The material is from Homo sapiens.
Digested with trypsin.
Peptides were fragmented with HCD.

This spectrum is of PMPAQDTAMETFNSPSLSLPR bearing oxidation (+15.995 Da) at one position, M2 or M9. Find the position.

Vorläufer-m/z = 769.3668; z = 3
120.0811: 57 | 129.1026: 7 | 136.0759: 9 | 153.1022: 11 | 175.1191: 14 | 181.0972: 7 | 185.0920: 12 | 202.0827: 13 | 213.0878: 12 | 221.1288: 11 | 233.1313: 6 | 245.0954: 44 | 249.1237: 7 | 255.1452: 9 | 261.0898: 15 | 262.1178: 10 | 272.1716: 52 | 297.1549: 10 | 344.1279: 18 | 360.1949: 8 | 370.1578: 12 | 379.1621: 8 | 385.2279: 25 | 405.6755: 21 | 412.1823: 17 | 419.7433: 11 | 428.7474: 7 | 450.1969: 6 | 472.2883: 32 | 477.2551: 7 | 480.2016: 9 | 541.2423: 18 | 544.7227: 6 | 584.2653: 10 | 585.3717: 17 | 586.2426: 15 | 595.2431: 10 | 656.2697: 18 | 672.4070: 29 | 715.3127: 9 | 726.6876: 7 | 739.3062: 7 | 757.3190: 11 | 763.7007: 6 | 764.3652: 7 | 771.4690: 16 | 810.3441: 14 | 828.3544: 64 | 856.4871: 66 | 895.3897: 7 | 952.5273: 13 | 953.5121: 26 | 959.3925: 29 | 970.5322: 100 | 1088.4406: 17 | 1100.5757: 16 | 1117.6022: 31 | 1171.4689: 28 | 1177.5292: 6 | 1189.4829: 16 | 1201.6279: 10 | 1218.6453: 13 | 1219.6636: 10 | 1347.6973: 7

Putting the modification on M2 matches b2 at 245.0954, b6 at 656.2697 and b8 at 828.3544; putting it on M9 does not. The modification sits at M2, so the peptide is PM[Oxidation]PAQDTAMETFNSPSLSLPR.

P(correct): 0.99
Annotated peaks: 970.53 -> y9 | 856.49 -> y8 | 828.35 -> b8 | 120.08 -> immonium F | 272.17 -> y2 | 245.10 -> b2 | 472.29 -> y4 | 1117.60 -> y10 | 672.41 -> y6 | 959.39 -> b9 | 1171.47 -> b11-H2O | 953.51 -> y9-NH3 | 385.23 -> y7++ | 656.27 -> b6 | 541.24 -> b5 | 1088.44 -> b10 | 585.37 -> y5 | 412.18 -> int. PAQD | 1189.48 -> b11 | 1100.58 -> y10-NH3 | 261.09 -> int. ME | 175.12 -> y1 | 810.34 -> b8-H2O | 1218.65 -> y11 | 952.53 -> y9-H2O | 202.08 -> int. NS | 185.09 -> int. SP | 419.74 -> y8-H2O++ | 757.32 -> b7 | 221.13 -> int. TF-CO | 584.27 -> int. PAQDTA | 262.12 -> int. FN | 1201.63 -> y11-NH3 | 297.15 -> int. PAQ | 255.15 -> y2-NH3 | 739.31 -> b7-H2O | 181.10 -> b2-CH4SO | 249.12 -> int. TF | 1347.70 -> y12 | 428.75 -> y8++ | 477.26 -> y9-NH3++ | 450.20 -> int. TFNS